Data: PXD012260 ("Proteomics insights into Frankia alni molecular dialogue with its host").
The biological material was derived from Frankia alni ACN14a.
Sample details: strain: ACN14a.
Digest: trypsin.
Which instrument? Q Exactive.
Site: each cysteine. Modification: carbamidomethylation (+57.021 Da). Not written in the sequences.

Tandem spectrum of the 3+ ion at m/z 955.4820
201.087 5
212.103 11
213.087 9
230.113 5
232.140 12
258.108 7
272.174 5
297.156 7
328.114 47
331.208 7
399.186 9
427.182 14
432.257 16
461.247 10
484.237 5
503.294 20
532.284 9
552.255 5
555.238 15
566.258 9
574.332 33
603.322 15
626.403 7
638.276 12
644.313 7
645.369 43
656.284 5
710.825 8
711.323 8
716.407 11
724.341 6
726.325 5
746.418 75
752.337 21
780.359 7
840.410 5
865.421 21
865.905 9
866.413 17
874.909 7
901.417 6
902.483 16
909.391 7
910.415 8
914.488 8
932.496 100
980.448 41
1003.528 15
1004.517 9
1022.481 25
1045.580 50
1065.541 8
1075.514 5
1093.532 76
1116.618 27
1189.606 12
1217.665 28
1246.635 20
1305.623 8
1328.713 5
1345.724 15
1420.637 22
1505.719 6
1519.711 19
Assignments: 232.140 [y2]; 331.208 [y3]; 432.257 [y4]; 503.294 [y5]; 574.332 [y6]; 645.369 [y7]; 746.418 [y8]; 932.496 [y9]; 1045.580 [y10]; 1116.618 [y11]; 1217.665 [y12]; 1345.724 [y13]; 201.087 [b2]; 566.258 [b5]; 752.337 [b6]; 865.421 [b7]; 980.448 [b8]; 1093.532 [b9]; 1305.623 [b11]; 1420.637 [b12]; 710.825 [b12^2]; 1519.711 [b13]; 874.909 [b15^2]; 914.488 [y9-18]; 1075.514 [b9-18]; 865.905 [b15-18^2]; 901.417 [b16-18^2]; 724.341 [a6]; 1065.541 [a9]; 212.103 [QT-18 internal]; 213.087 [PD internal]; 230.113 [QT internal]; 328.114 [PDD internal]; 427.182 [PDDV internal]; 552.255 [IDHW internal]; 555.238 [PDDVQ internal]; 711.323 [b12^2 iso1]; 866.413 [b15-18^2 iso1]
Sequence: AEIDHWIDLPDDVQTALWTAAATVGR
Estimated confidence: 0.99
Alternatives: none
Mods: none; Chemical formula: C128H194N34O41; Theoretical neutral mass: 2863.4141 Da; Cleavages seen: 20 of 25; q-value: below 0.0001; Protein match: Histidine triad (HIT) protein (FRAAL5105, Q0RFJ8); Precursor neutral mass: 2863.424 Da